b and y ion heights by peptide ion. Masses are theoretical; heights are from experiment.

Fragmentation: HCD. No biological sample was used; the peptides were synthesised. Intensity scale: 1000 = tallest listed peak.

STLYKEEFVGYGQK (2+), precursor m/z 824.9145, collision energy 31
{147.113, 210} y1
{189.087, 220} b2
{275.171, 80} y2
{302.171, 470} b3
{332.193, 430} y3
{465.234, 140} b4
{495.256, 180} y4
{552.278, 700} y5
{577.790, 10} b10^2
{592.801, 350} y10^2
{651.346, 270} y6
{674.333, 430} y11^2
{722.372, 210} b6
{730.875, 320} y12^2
{781.398, 130} y13^2
{798.414, 370} y7
{851.415, 160} b7
{927.457, 460} y8
{998.483, 110} b8
{1056.500, 1000} y9
{1097.551, 140} b9
{1154.573, 100} b10
{1184.595, 680} y10
{1317.636, 60} b11
{1347.658, 380} y11
{1374.658, 30} b12
{1460.742, 70} y12
{1502.716, 30} b13

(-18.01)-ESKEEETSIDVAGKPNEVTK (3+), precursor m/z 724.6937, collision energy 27
{147.113, 240} y1
{248.160, 350} y2
{327.166, 110} b3
{344.187, 40} y6^2
{347.229, 110} y3
{408.235, 60} y7^2
{436.745, 120} y8^2
{456.209, 280} b4
{472.264, 250} y9^2
{508.233, 50} b9^2
{521.798, 470} y10^2
{565.746, 120} b10^2
{579.312, 160} y11^2
{585.251, 190} b5
{615.280, 90} b11^2
{635.854, 60} y12^2
{679.370, 120} y13^2
{687.367, 1000} y6
{714.294, 180} b6
{729.894, 340} y14^2
{794.415, 330} y15^2
{858.936, 350} y16^2
{872.484, 560} y8
{902.374, 170} b8
{913.426, 90} b17^2
{923.457, 310} y17^2
{943.521, 530} y9
{962.960, 70} b18^2
{1013.484, 60} b19^2
{1015.458, 60} b9
{1042.589, 100} y10
{1130.485, 760} b10
{1157.616, 150} y11
{1229.553, 80} b11
{1300.590, 80} b12

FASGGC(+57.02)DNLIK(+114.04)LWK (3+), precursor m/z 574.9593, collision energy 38
{147.113, 400} y1
{219.113, 590} b2
{306.145, 30} b3
{333.192, 750} y2
{446.276, 500} y3
{580.218, 30} b6
{688.414, 1000} y4
{695.245, 90} b7
{801.498, 700} y5
{809.288, 80} b8
{914.582, 230} y6
{1028.625, 110} y7
{1143.652, 120} y8

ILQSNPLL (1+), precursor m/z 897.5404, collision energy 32
{227.175, 260} b2
{245.186, 120} y2
{342.239, 1000} y3
{355.234, 480} b3
{442.266, 150} b4
{456.282, 180} y4
{543.314, 30} y5
{556.309, 200} b5
{653.362, 210} b6
{671.372, 30} y6
{766.446, 60} b7

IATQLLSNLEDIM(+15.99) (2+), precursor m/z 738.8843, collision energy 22
{166.053, 1000} y1
{185.128, 40} b2
{279.137, 270} y2
{286.176, 20} b3
{394.164, 170} y3
{414.235, 110} b4
{523.207, 130} y4
{527.319, 260} b5
{636.291, 100} y5
{640.403, 360} b6
{727.435, 50} b7
{750.334, 110} y6
{837.366, 340} y7
{841.478, 70} b8
{950.450, 110} y8
{954.562, 130} b9
{1063.534, 50} y9
{1083.604, 130} b10
{1191.593, 10} y10
{1198.631, 380} b11
{1311.715, 230} b12

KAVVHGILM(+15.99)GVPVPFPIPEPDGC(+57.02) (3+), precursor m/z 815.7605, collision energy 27
{179.048, 585} y1
{236.070, 195} y2
{398.276, 73} b4
{448.150, 1000} y4
{511.794, 110} b10^2
{535.335, 49} b5
{561.329, 378} b11^2
{609.855, 122} b12^2
{659.389, 256} b13^2
{674.245, 902} y6
{781.450, 219} b15^2
{829.976, 195} b16^2
{884.382, 146} y8
{886.518, 366} b17^2
{999.566, 195} b19^2
{1121.650, 354} b11
{1128.503, 146} y10
{1317.771, 366} b13
{1324.624, 159} y12
{1561.892, 73} b15

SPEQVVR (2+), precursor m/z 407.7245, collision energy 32
{175.119, 230} y1
{185.092, 200} b2
{274.187, 160} y2
{314.135, 50} b3
{364.208, 590} y6^2
{373.256, 280} y3
{442.193, 20} b4
{501.314, 670} y4
{630.357, 1000} y5
{727.410, 120} y6

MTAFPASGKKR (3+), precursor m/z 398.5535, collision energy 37
{175.119, 500} y1
{233.095, 70} b2
{288.185, 130} y5^2
{303.214, 50} y2
{323.703, 110} y6^2
{372.230, 600} y7^2
{431.309, 40} y3
{445.764, 60} y8^2
{488.330, 110} y4
{575.362, 690} y5
{646.399, 800} y6
{743.452, 1000} y7
{890.521, 80} y8

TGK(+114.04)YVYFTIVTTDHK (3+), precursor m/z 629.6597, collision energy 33
{147.113, 80} y1
{159.076, 40} b2
{284.172, 480} y2
{301.151, 20} y5^2
{350.685, 50} y6^2
{399.199, 90} y3
{401.214, 190} b3
{407.227, 30} y7^2
{413.708, 20} b6^2
{457.751, 20} y8^2
{487.243, 20} b7^2
{500.246, 200} y4
{531.285, 20} y9^2
{537.766, 60} b8^2
{564.278, 160} b4
{601.294, 700} y5
{663.346, 360} b5
{700.362, 1000} y6
{813.446, 370} y7
{826.409, 360} b6
{914.494, 340} y8
{973.478, 140} b7
{1061.563, 110} y9
{1074.526, 150} b8
{1187.609, 30} b9
{1224.626, 40} y10

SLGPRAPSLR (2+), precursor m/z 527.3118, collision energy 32
{175.119, 1000} y1
{201.123, 290} b2
{258.145, 80} b3
{288.203, 30} y2
{340.198, 30} b7^2
{398.743, 90} y7^2
{427.254, 120} y8^2
{472.288, 260} y4
{483.796, 50} y9^2
{511.299, 80} b5
{543.325, 240} y5
{582.336, 80} b6
{679.389, 50} b7
{766.421, 180} b8
{879.505, 430} b9

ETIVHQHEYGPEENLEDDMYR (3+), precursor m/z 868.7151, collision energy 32
{175.119, 260} y1
{231.098, 240} b2
{338.182, 90} y2
{344.182, 220} b3
{423.217, 80} b7^2
{443.250, 60} b4
{469.223, 580} y3
{487.738, 270} b8^2
{569.270, 40} b9^2
{580.309, 140} b5
{584.250, 600} y4
{597.781, 190} b10^2
{646.307, 100} b11^2
{699.277, 610} y5
{705.796, 140} y11^2
{708.367, 240} b6
{710.828, 170} b12^2
{775.350, 120} b13^2
{815.838, 60} y13^2
{828.319, 1000} y6
{832.371, 150} b14^2
{845.426, 180} b7
{941.403, 620} y7
{948.889, 60} y15^2
{974.469, 290} b8
{1055.446, 640} y8
{1081.448, 170} y17^2
{1130.982, 60} y18^2
{1137.532, 150} b9
{1184.489, 390} y9
{1187.524, 50} y19^2
{1194.554, 230} b10
{1313.531, 160} y10
{1410.584, 200} y11
{1467.606, 360} y12
{1630.669, 200} y13
{1759.712, 50} y14
{1896.771, 40} y15

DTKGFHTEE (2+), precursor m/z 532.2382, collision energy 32
{148.060, 220} y1
{217.082, 480} b2
{277.103, 110} y2
{343.666, 250} b6^2
{345.177, 40} b3
{378.151, 190} y3
{394.190, 300} b7^2
{402.198, 60} b4
{424.201, 530} y7^2
{458.712, 440} b8^2
{474.725, 1000} y8^2
{515.210, 290} y4
{549.267, 90} b5
{662.278, 50} y5
{686.326, 380} b6
{719.299, 810} y6
{787.373, 140} b7
{847.394, 340} y7
{916.416, 50} b8
{948.442, 30} y8

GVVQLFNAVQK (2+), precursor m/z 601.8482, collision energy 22
{147.113, 320} y1
{157.097, 350} b2
{256.166, 590} b3
{275.171, 280} y2
{353.698, 20} y6^2
{374.240, 170} y3
{384.224, 270} b4
{445.277, 160} y4
{474.269, 440} y8^2
{497.308, 430} b5
{523.803, 1000} y9^2
{559.320, 320} y5
{573.338, 10} y10^2
{644.377, 90} b6
{706.388, 860} y6
{758.420, 20} b7
{819.472, 620} y7
{829.457, 40} b8
{928.525, 60} b9
{947.531, 400} y8
{1046.599, 100} y9
{1056.584, 60} b10

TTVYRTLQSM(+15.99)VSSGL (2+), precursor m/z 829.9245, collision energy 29
{132.102, 167} y1
{189.123, 433} y2
{203.103, 267} b2
{276.155, 333} y3
{302.171, 67} b3
{363.187, 333} y4
{462.256, 133} y5
{482.267, 33} b8^2
{525.783, 200} b9^2
{599.300, 233} b10^2
{609.291, 33} y6
{621.336, 233} b5
{648.834, 100} b11^2
{692.350, 133} b12^2
{696.323, 67} y7
{722.383, 133} b6
{824.382, 33} y8
{835.467, 467} b7
{963.526, 1000} b8
{1050.558, 233} b9
{1194.615, 67} y11
{1197.593, 533} b10
{1296.662, 500} b11
{1357.678, 100} y12
{1383.694, 233} b12
{1470.726, 33} b13